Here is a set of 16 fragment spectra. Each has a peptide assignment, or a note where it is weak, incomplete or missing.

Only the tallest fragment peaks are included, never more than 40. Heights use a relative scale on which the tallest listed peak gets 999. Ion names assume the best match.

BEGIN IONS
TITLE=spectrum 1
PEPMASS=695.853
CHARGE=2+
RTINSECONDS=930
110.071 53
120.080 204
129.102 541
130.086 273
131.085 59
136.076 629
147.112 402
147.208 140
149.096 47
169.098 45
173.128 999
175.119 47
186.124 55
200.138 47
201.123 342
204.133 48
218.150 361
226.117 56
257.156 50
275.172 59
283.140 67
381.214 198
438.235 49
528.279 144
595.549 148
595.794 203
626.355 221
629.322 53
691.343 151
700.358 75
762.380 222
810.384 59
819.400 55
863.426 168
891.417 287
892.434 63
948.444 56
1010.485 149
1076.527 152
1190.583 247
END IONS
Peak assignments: y1 at 147.11; y2 at 218.15; y3 at 381.21; y4 at 528.28; y5 at 691.34; y6 at 762.38; y7 at 891.42; y8 at 1076.53; y9 at 1190.58; y9²⁺ at 595.79; b2 at 201.12; b5 at 629.32; b6 at 700.36; b7 at 863.43; b8 at 1010.49; y1-H2O at 129.10; y1-NH3 at 130.09; y2-H2O at 200.14; a2 at 173.13; F immonium at 120.08; Y immonium at 136.08
Match: TVNK[+57.0215]EAYFYAK
Confidence in the match: possible, 40%
Could also be: TVNKE[+57.0215]AYFYAK (unlikely, 35%)

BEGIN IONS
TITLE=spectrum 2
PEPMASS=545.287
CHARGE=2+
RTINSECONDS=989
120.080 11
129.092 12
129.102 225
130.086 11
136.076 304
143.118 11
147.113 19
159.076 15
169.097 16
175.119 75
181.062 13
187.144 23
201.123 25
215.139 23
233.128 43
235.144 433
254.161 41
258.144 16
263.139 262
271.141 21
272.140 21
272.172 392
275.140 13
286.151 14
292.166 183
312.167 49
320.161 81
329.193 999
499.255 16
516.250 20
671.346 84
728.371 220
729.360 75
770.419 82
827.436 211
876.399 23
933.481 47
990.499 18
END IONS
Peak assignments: y1 at 175.12; y2 at 272.17; y5 at 671.35; y6 at 728.37; y7 at 827.44; y8 at 990.50; b2 at 263.14; y2-H2O at 254.16; b5-NH3 at 516.25; a2 at 235.14; int. VGN at 271.14; int. YVG at 320.16; Y immonium at 136.08
Match: VYVGNLD[+57.0215]PR
Confidence in the match: likely, 65%

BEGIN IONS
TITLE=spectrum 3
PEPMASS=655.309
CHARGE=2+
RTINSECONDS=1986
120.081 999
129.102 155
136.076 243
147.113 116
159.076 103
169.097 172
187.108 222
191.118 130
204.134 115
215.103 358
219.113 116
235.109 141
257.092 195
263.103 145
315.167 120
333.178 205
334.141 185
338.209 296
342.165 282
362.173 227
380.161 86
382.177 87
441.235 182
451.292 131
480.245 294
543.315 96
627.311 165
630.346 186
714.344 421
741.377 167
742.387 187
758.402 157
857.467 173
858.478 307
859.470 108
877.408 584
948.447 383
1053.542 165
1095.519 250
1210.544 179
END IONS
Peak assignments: y1 at 147.11; y2 at 333.18; y3 at 480.25; y4 at 627.31; y5 at 714.34; y6 at 877.41; y7 at 948.45; y8 at 1095.52; y9 at 1210.54; b2 at 215.10; b3 at 362.17; y1-H2O at 129.10; y2-H2O at 315.17; a2 at 187.11; int. FA-CO at 191.12; int. FA at 219.11; int. AY at 235.11; int. DF at 263.10; int. FE[+57.0215] at 334.14; int. FAY at 382.18; F immonium at 120.08; Y immonium at 136.08
Match: VDFAYSFFE[+57.0215]K
Confidence in the match: likely, 65%
Could also be: VDFAYSFFEK[+57.0215] (unlikely, 5%)

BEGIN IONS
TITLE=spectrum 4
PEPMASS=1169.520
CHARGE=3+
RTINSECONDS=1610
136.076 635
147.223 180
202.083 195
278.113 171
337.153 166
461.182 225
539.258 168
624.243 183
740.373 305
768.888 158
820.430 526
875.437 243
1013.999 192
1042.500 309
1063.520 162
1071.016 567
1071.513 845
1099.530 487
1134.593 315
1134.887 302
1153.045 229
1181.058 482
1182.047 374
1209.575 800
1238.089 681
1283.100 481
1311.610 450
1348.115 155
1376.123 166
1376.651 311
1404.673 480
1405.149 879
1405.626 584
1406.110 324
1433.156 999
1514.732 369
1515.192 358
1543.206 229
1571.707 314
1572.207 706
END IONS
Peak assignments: y5 at 539.26; y8 at 820.43; y10 at 1063.52; y13²⁺ at 740.37; y14²⁺ at 768.89; y17²⁺ at 875.44; y20²⁺ at 1014.00; y21²⁺ at 1042.50; y22²⁺ at 1071.02; y23²⁺ at 1099.53; y24²⁺ at 1181.06; y25²⁺ at 1209.58; y26²⁺ at 1238.09; y27²⁺ at 1311.61; y28²⁺ at 1376.12; y30²⁺ at 1433.16; y32²⁺ at 1543.21; y33²⁺ at 1571.71; b3 at 202.08; b6-H2O at 461.18; b7-H2O at 624.24; int. GGY at 278.11; Y immonium at 136.08; y22²⁺ M+1 at 1071.51; y33²⁺ M+1 at 1572.21
Match: SGGYGGYGGEFGGYGGGGYGGGVGPYRGE[+57.0215]PALGYSGR
Confidence in the match: likely, 75%

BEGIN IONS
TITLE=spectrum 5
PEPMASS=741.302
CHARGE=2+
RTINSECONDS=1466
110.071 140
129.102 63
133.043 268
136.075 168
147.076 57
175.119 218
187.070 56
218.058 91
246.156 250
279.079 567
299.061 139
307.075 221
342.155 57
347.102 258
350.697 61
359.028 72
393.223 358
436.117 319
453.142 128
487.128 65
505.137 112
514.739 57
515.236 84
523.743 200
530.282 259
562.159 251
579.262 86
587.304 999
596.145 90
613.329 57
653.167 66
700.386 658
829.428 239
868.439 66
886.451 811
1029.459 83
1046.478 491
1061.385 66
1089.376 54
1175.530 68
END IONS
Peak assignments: y1 at 175.12; y2 at 246.16; y3 at 393.22; y4 at 530.28; y5 at 587.30; y6 at 700.39; y6²⁺ at 350.70; y7 at 829.43; y8 at 886.45; y9 at 1046.48; y9²⁺ at 523.74; y10 at 1175.53; b2 at 307.08; b3 at 436.12; b4 at 596.15; b5 at 653.17; b9 at 1089.38; y8-H2O at 868.44; y9-NH3 at 1029.46; y9-H2O²⁺ at 514.74; y9-NH3²⁺ at 515.24; y10-H2O²⁺ at 579.26; a2 at 279.08; a9 at 1061.39; int. GE at 187.07; int. C[+57.0215]G at 218.06; int. GHF at 342.16; int. EC[+57.0215]G at 347.10; int. YEC[+57.0215] at 453.14; H immonium at 110.07; C(cam) immonium at 133.04; Y immonium at 136.08
Match: C[+39.9949]YEC[+57.0215]GELGHFAR
Confidence in the match: likely, 75%

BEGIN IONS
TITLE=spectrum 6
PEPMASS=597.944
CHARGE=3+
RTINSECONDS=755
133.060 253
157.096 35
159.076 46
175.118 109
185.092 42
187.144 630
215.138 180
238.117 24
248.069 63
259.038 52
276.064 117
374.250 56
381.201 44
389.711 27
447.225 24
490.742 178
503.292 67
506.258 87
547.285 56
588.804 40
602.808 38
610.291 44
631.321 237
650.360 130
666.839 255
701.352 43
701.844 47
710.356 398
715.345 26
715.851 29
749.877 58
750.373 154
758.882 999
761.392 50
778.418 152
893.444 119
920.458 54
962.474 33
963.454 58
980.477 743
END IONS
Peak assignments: y1 at 175.12; y6 at 610.29; y10 at 920.46; y13²⁺ at 602.81; y14²⁺ at 631.32; y15²⁺ at 666.84; y16²⁺ at 710.36; y17²⁺ at 758.88; y17³⁺ at 506.26; b2 at 276.06; y16-H2O²⁺ at 701.35; y16-NH3²⁺ at 701.84; y17-H2O²⁺ at 749.88; y17-NH3²⁺ at 750.37; a2 at 248.07; int. VG at 157.10; int. SA at 159.08; int. PS at 185.09
Match: DC[+57.0215]PSAGGGR[+14.0157]GGPVGGFSSR
Confidence in the match: unlikely, 35%

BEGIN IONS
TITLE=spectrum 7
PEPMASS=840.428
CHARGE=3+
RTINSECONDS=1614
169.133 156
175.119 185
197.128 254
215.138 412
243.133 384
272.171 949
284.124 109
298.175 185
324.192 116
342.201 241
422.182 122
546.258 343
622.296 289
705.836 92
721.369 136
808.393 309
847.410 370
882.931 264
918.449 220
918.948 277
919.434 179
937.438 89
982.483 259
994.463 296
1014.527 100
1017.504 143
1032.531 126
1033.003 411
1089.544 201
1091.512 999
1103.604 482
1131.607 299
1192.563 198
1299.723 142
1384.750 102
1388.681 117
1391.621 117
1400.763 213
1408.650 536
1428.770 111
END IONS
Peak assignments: y1 at 175.12; y3 at 422.18; y5 at 622.30; y6 at 721.37; y7 at 808.39; y8 at 937.44; y9 at 994.46; y10 at 1091.51; y10²⁺ at 546.26; y11 at 1192.56; y8-H2O at 919.43; int. PGE at 284.12; int. VTP at 298.18
Match: DIVMTQTAPSALVTPGESVSISC[+57.0215]R
Confidence in the match: probable, 90%

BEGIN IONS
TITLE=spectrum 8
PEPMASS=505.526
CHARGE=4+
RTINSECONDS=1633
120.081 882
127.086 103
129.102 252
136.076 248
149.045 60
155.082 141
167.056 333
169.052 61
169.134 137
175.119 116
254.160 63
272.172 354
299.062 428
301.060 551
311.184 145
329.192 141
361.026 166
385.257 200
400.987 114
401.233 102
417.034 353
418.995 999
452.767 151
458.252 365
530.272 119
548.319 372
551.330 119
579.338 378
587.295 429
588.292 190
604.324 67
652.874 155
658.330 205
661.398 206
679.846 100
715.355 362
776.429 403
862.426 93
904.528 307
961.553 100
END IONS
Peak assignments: y1 at 175.12; y2 at 272.17; y3 at 385.26; y4 at 548.32; y5 at 661.40; y6 at 776.43; y7 at 904.53; y7²⁺ at 452.77; y10²⁺ at 579.34; y11²⁺ at 652.87; b2 at 311.18; b3 at 458.25; b4 at 587.30; b5 at 715.36; b6 at 862.43; b11²⁺ at 679.85; y2-H2O at 254.16; int. GP-CO at 127.09; int. GP at 155.08; F immonium at 120.08; Y immonium at 136.08
Match: [+57.0215]-RPFEQFGPVKDIYLPR
Confidence in the match: likely, 65%
Could also be: RPFE[+57.0215]QFGPVKDIYLPR (unlikely, 5%)

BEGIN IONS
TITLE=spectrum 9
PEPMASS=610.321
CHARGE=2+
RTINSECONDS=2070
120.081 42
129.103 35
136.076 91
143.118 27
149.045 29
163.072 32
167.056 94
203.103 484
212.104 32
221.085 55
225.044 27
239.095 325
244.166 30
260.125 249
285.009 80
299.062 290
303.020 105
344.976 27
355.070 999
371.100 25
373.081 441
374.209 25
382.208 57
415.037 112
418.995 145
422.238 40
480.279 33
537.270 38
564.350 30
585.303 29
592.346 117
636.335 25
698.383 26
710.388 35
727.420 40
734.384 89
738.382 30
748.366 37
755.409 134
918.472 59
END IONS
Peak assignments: y2 at 203.10; b3 at 382.21; b5 at 592.35; b6 at 755.41; b7 at 918.47; b6-NH3 at 738.38; a1 at 143.12; a5 at 564.35; int. PLY at 374.21; int. PNPL at 422.24; int. PLYY at 537.27; int. PNPLY at 585.30; int. PLYYV at 636.34; int. PNPLYY at 748.37; Y immonium at 136.08
Match: [+57.0215]-LPNPLYYVPS
Confidence in the match: likely, 70%

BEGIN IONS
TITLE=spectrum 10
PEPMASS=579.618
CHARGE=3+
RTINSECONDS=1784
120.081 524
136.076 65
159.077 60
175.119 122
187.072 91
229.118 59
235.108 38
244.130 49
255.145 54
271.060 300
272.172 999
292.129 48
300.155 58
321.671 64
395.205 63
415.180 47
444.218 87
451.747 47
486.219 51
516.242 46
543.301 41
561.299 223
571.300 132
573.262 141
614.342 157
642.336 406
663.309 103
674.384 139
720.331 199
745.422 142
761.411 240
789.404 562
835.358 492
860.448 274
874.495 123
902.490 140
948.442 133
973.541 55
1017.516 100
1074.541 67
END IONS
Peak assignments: y1 at 175.12; y2 at 272.17; y3 at 444.22; y4 at 573.26; y5 at 720.33; y6 at 835.36; y7 at 948.44; b5 at 571.30; b6 at 642.34; b6²⁺ at 321.67; b7 at 789.40; b7²⁺ at 395.21; b8 at 902.49; b8²⁺ at 451.75; b9 at 1017.52; y2-NH3 at 255.15; a5 at 543.30; a6 at 614.34; a7 at 761.41; a8 at 874.50; int. LD at 229.12; int. YA at 235.11; int. GYA at 292.13; F immonium at 120.08; Y immonium at 136.08
Match: RPPGYAFLDFED[+57.0215]PR
Confidence in the match: likely, 70%

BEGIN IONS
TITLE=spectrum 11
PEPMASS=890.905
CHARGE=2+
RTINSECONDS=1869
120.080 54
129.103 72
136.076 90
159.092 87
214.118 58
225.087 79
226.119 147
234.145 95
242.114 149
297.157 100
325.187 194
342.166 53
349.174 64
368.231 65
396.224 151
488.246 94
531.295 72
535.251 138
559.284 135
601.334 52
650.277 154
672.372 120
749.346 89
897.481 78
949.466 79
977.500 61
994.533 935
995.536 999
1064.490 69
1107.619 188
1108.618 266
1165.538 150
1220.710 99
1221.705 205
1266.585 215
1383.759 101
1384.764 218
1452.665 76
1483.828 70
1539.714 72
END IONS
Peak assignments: y2 at 234.15; y3 at 349.17; y4 at 535.25; y5 at 650.28; y6 at 749.35; y8 at 949.47; y9 at 1064.49; y10 at 1165.54; y11 at 1266.59; y12 at 1452.67; b2 at 242.11; y1-H2O at 129.10; a2 at 214.12; W immonium at 159.09
Match: [+57.0215]-SPSWTTDSLVDWDSK
Confidence in the match: possible, 60%

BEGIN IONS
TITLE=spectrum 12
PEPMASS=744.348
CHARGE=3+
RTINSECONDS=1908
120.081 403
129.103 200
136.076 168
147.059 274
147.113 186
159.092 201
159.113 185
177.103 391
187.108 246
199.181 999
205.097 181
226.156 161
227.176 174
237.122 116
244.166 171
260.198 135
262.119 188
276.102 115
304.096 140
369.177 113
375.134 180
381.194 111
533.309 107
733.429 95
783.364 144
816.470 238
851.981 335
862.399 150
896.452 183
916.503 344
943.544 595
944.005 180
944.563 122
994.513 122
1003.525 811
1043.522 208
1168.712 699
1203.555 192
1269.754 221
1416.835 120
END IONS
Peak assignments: y1 at 147.11; y14²⁺ at 862.40; b2 at 205.10; b3 at 262.12; y1-H2O at 129.10; a2 at 177.10; F immonium at 120.08; Y immonium at 136.08
Match: GFGFVTYESEDM[+15.9949]VDH[+57.0215]LLAK
Confidence in the match: unlikely, 10%
Could also be: GFGFVTYESED[+57.0215]M[+15.9949]VDHLLAK (unlikely, 10%); GFGFVTYESEDM[+15.9949]VD[+57.0215]HLLAK (unlikely, 5%); GFGFVTYESE[+57.0215]DM[+15.9949]VDHLLAK (unlikely, 5%)

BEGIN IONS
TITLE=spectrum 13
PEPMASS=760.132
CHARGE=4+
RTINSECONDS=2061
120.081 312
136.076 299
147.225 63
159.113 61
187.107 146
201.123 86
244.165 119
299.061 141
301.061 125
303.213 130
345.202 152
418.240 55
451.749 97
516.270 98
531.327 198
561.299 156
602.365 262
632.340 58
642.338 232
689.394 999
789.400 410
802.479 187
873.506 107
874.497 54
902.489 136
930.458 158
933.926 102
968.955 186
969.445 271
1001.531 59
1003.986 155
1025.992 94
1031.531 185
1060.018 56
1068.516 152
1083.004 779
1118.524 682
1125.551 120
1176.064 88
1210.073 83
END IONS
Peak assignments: y2 at 303.21; y3 at 418.24; y4 at 531.33; y5 at 602.37; y6 at 689.39; y6²⁺ at 345.20; y7 at 802.48; y8 at 873.51; y16²⁺ at 930.46; y17²⁺ at 1003.99; y18²⁺ at 1068.52; b6 at 642.34; b7 at 789.40; b8 at 902.49; b8²⁺ at 451.75; b9 at 1031.53; b9²⁺ at 516.27; b16²⁺ at 968.96; b18²⁺ at 1083.00; b19²⁺ at 1118.52; b21-NH3²⁺ at 1210.07; a8 at 874.50; int. IS at 201.12; F immonium at 120.08; Y immonium at 136.08
Match: RPPGYAFLEFD[+57.0215]DERDALDAISALDRK
Confidence in the match: unlikely, 20%
Could also be: RPPGYAFLEFDD[+57.0215]ERDALDAISALDRK (unlikely, 20%); RPPGYAFLEFDDERD[+57.0215]ALDAISALDRK (unlikely, 20%); RPPGYAFLEFDDE[+57.0215]RDALDAISALDRK (unlikely, 15%)

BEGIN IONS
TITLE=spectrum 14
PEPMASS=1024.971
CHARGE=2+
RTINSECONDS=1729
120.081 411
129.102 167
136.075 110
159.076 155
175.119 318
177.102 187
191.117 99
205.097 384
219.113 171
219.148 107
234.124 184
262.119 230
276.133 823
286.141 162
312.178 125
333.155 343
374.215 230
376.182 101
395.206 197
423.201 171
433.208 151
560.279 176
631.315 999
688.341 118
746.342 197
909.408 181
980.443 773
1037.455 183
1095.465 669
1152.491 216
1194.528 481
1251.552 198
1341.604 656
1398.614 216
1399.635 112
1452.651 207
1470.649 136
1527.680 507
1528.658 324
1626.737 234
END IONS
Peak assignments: y1 at 175.12; y3 at 374.22; y5 at 560.28; y6 at 631.32; y7 at 746.34; y8 at 909.41; y9 at 980.44; y10 at 1095.47; y11 at 1194.53; y12 at 1341.60; y13 at 1527.68; y14 at 1626.74; b2 at 205.10; b3 at 276.13; b4 at 423.20; b14-H2O at 1528.66; a2 at 177.10; a4 at 395.21; int. FA-CO at 191.12; int. FA at 219.11; int. VE[+57.0215] at 286.14; int. FVE[+57.0215] at 433.21; F immonium at 120.08; Y immonium at 136.08
Match: GFAFVE[+57.0215]FVDAYDAGEAQR
Confidence in the match: likely, 70%

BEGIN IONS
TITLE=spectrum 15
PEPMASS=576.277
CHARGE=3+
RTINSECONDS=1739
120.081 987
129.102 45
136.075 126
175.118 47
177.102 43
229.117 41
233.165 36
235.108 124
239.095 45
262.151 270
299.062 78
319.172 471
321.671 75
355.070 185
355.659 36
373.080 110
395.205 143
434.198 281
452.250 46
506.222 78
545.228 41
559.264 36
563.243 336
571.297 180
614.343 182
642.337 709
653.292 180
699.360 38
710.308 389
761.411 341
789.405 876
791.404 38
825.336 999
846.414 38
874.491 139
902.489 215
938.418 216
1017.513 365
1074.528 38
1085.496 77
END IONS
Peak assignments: y1 at 175.12; y2 at 262.15; y3 at 434.20; y4 at 563.24; y5 at 710.31; y5²⁺ at 355.66; y6 at 825.34; y7 at 938.42; y8 at 1085.50; b5 at 571.30; b6 at 642.34; b6²⁺ at 321.67; b7 at 789.41; b7²⁺ at 395.21; b8 at 902.49; b9 at 1017.51; y4-H2O at 545.23; a6 at 614.34; a7 at 761.41; a8 at 874.49; int. LD at 229.12; int. YA at 235.11; F immonium at 120.08; Y immonium at 136.08
Match: RPPGYAFLDFED[+57.0215]SR
Confidence in the match: likely, 70%

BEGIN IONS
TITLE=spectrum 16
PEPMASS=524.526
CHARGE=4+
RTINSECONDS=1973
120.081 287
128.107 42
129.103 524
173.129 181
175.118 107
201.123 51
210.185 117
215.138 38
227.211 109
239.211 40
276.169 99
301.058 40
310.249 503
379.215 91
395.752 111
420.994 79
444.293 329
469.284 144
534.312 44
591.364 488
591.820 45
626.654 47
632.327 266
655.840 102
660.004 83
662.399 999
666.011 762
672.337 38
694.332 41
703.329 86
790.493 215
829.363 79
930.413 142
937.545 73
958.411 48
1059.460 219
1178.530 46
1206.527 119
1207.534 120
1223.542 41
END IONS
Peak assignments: y1 at 175.12; y4 at 444.29; y5 at 591.36; y6 at 662.40; y7 at 790.49; y7²⁺ at 395.75; y8²⁺ at 469.28; y11²⁺ at 655.84; y15³⁺ at 632.33; y16³⁺ at 666.01; b2 at 201.12; b5 at 672.34; a2 at 173.13; int. FK at 276.17; F immonium at 120.08
Match: VTE[+57.0215]RELEDEFKAFGVLR
Confidence in the match: unlikely, 30%
Could also be: VTERE[+57.0215]LEDEFKAFGVLR (unlikely, 30%)

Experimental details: The sample derives from Arabidopsis thaliana. The study profiles proteins interacting with the receptor kinase FERONIA in Arabidopsis using pupylation-based proximity tagging (PUP-IT) with FLAG-PupE enrichment. Protoplasts transiently expressing FER-PafA (or PafA alone) and seedlings or flowers of an estradiol-inducible PUP-IT FER transgenic line (estradiol versus DMSO) were analysed in triplicate. The sample: strain: Col-0; extract: anti-FLAG immunoprecipitation of pupylated proteins. Protease: trypsin. Fragmentation by HCD; spectra measured on Orbitrap Fusion Lumos.